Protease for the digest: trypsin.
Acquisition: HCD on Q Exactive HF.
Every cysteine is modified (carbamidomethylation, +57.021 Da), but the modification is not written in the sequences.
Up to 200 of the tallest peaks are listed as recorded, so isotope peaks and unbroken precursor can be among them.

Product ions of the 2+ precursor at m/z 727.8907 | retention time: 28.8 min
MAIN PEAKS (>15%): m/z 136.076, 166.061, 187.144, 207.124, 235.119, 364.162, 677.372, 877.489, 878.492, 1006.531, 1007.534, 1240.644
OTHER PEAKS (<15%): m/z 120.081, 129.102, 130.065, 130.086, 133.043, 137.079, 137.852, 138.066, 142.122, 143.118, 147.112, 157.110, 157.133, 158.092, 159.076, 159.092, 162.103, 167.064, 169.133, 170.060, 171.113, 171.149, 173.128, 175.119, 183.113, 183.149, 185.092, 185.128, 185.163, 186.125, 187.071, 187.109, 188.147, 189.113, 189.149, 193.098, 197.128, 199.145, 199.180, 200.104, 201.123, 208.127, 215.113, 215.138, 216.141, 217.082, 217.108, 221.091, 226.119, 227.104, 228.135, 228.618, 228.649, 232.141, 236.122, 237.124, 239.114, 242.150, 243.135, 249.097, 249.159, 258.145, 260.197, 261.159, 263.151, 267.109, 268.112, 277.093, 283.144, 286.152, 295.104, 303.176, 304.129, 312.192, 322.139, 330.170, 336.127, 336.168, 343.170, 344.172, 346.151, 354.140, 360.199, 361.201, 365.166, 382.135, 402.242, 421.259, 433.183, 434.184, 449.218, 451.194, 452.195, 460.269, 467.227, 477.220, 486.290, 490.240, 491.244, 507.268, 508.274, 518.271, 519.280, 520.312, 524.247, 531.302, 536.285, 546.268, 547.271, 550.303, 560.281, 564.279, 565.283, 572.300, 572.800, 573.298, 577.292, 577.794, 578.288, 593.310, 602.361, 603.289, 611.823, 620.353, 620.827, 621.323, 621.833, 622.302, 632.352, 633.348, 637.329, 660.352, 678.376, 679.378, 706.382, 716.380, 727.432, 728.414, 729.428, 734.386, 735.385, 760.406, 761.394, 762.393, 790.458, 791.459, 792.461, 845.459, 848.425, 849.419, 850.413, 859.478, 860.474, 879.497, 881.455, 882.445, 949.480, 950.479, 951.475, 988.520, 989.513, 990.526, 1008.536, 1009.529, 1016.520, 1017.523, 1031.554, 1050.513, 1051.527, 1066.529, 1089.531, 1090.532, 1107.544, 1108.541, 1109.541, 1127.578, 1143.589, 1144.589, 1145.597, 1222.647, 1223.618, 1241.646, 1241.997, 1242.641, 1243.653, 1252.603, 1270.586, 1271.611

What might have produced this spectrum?
#1 TIPHESIGIFGAGR, probability 0.99

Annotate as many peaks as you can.
imm F (120.081), int. IG-CO (143.118), y1-H2O+ (157.110), y1-NH3+ (158.092), int. IG (171.113), int. SI-CO (173.128), y1+ (175.119), int. SI-H2O (183.113), a2+ (187.144), a2+ iso1 (188.147), a2+ iso2 (189.149), b2-H2O+ (197.128), int. SI (201.123), int. PH-CO (207.124), int. PH-CO iso1 (208.127), y2-NH3+ (215.113), b2+ (215.138), b2+ iso1 (216.141), int. ES (217.082), y2+ (232.141), int. PH (235.119), int. PH iso1 (236.122), int. PH iso2 (237.124), int. HE-CO (239.114), int. HE-H2O (249.097), int. SIG (258.145), int. IF (261.159), int. HE (267.109), int. HE iso1 (268.112), y3-NH3+ (286.152), y3+ (303.176), b3+ (312.192), y4-NH3+ (343.170), y4-NH3+ iso1 (344.172), int. PHE-H2O (346.151), int. HES (354.140), y4+ (360.199), int. PHE (364.162), int. PHE iso1 (365.166), int. PHES (451.194), int. PHES iso1 (452.195), int. HESI (467.227), y5-NH3+ (490.240), y5-NH3+ iso1 (491.244), y5+ (507.268), y5+ iso1 (508.274), a5+ (550.303), b5-H2O+ (560.281), int. PHESI (564.279), int. PHESI iso1 (565.283), y11++ (572.300), y11++ iso1 (572.800), y11++ iso2 (573.298), b5+ (578.288), y12-H2O++ (611.823), y6+ (620.353), y12++ (620.827), y12++ iso1 (621.323), y7-NH3+ (660.352), y7+ (677.372), y7+ iso1 (678.376), y7+ iso2 (679.378), b7-H2O+ (760.406), y8+ (790.458), y8+ iso1 (791.459), y8+ iso2 (792.461), y9-H2O+ (859.478), y9-H2O+ iso1 (860.474), y9+ (877.489), y9+ iso1 (878.492), y9+ iso2 (879.497), y10-H2O+ (988.520), y10+ (1006.531), y10+ iso1 (1007.534), y10+ iso2 (1008.536), y11+ (1143.589), y11+ iso1 (1144.589), y11+ iso2 (1145.597), y12-NH3+ (1223.618), y12+ (1240.644), y12+ iso1 (1241.646), y12+ iso2 (1242.641), y12+ iso3 (1243.653)
Looks chimeric with: ALYGTTSETAVWR (2+), giving b2+ (185.128), y2+ (361.201), y3+ (460.269), y4+ (531.302), y5+ (632.352), y6+ (761.394), y7+ (848.425), y8+ (949.480), y10+ (1107.544)